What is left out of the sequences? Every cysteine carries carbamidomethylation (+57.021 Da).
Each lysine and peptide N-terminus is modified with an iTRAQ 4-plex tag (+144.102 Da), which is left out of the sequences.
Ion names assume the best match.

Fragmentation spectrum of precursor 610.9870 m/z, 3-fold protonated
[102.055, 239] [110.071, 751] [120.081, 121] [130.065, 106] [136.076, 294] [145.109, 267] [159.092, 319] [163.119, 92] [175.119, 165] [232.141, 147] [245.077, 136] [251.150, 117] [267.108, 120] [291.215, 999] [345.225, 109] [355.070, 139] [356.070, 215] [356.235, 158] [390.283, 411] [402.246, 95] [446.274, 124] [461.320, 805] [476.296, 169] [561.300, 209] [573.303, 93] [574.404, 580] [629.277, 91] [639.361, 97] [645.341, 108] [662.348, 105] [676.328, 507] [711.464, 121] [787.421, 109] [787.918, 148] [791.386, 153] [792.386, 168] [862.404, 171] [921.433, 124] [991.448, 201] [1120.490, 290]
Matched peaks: y1 = 291.22 | y3 = 461.32 | immonium H = 110.07 | y4 = 574.40 | b5 = 676.33 | y2 = 390.28 | immonium W = 159.09 | b8 = 1120.49 | whole tag = 145.11 | immonium E = 102.06 | b4 = 561.30 | b7 = 991.45 | b6 = 862.40 | y5^2 = 356.24 | b1 = 232.14 | b3 = 446.27 | y5 = 711.46 | int(EH) = 267.11 | int(HL) = 251.15 | b2 = 345.23 | b9^2 = 629.28
Candidate: SLTN[+0.9840]DWEEHLAVK [almost certain, 99%]
Modifications: deamidation on N4 | Precursor error: -0.6 ppm | Share of listed intensity explained: 72% | Cleavages seen: 12 of 12 | Protein: Heat shock protein HSP 90-alpha (Hsp90aa1, P07901) | Species: Mus musculus | Measured neutral mass: 1829.939 Da | Order not shown by the fragments: none

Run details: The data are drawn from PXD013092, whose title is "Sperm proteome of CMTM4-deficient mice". Organism: Mus musculus. Experimental condition: material: sperm; itraq mix: Cmtm4 knockout and wild type. Protein digestion was performed with trypsin. Spectrometer: Q Exactive.